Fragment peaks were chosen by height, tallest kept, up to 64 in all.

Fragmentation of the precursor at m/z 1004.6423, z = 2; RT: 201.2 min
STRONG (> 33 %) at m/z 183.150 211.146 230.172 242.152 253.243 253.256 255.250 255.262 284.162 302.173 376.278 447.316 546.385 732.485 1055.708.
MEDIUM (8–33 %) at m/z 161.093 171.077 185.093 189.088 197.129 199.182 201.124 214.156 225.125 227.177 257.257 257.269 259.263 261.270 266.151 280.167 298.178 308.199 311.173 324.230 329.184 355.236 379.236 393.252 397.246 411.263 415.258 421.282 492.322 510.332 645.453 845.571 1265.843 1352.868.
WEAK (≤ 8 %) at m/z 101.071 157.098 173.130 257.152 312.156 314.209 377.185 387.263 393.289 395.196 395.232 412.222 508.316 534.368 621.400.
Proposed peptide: TSIIQLSPLPLLSVVAK(+229.16), 0.98
Modifications: a TMT 6/10/11-plex tag on K17 | Precursor error: +7.7 ppm | Matched intensity: 55% | Protein: Obscurin-RhoGEF (MGAL_10B050380, A0A8B6D3Z8) | Taxon: Mytilus galloprovincialis | Measured neutral mass: 2007.270 Da | Order not fixed by the main ion series: T1-S2, Q5-L6, P8-L9, P10-L11
Labelled peaks: 376.278 is y1; 447.316 is y2; 546.385 is y3; 645.453 is y4; 732.485 is y5; 845.571 is y6; 1055.708 is y8; 1265.843 is y10; 1352.868 is y11; 189.088 is b2; 302.173 is b3; 415.258 is b4; 171.077 is b2-H2O; 284.162 is b3-H2O; 397.246 is b4-H2O; 161.093 is a2; 387.263 is a4; 280.167 is LSP-H2O internal; 298.178 is LSP internal; 308.199 is PLP internal; 311.173 is QLS-H2O internal; 314.209 is SII internal; 324.230 is LPL internal; 329.184 is QLS internal; 355.236 is IIQ internal; 395.232 is SPLP internal; 411.263 is LSPL internal; 421.282 is PLPL internal; 510.332 is PLLSV internal; 534.368 is PLPLL internal; 621.400 is PLPLLS internal; 101.071 is Imm-Q; 230.172 is cleaved tag

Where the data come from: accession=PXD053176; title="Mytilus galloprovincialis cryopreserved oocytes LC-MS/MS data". Species: Mytilus galloprovincialis. Digestion: trypsin. Instrument used: LTQ Orbitrap Elite.